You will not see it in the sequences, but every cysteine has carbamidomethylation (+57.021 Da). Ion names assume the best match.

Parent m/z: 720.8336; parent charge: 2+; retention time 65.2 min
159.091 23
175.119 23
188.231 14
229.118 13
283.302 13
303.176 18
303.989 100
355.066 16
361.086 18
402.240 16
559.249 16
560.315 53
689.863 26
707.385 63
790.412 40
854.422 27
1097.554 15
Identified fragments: 159.091 (W immonium), 175.119 (y1), 229.118 (b2), 303.176 (y2), 402.240 (y3), 560.315 (y5), 707.385 (y6), 854.422 (y7)
Putative peptide: IDDGWM[Oxidation]FGTVQR, probability 99%
PTMs: oxidation on M6; Chemical formula: C63H93N17O20S; Theoretical neutral mass: 1439.6503 Da; Precursor error: +1.6 ppm; Intensity explained: 48%; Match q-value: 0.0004; Species: Danio rerio; Measured neutral mass: 1439.653 Da

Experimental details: Species: Danio rerio. Protease: trypsin. Spectra from Q Exactive HF, fragmentation method HCD.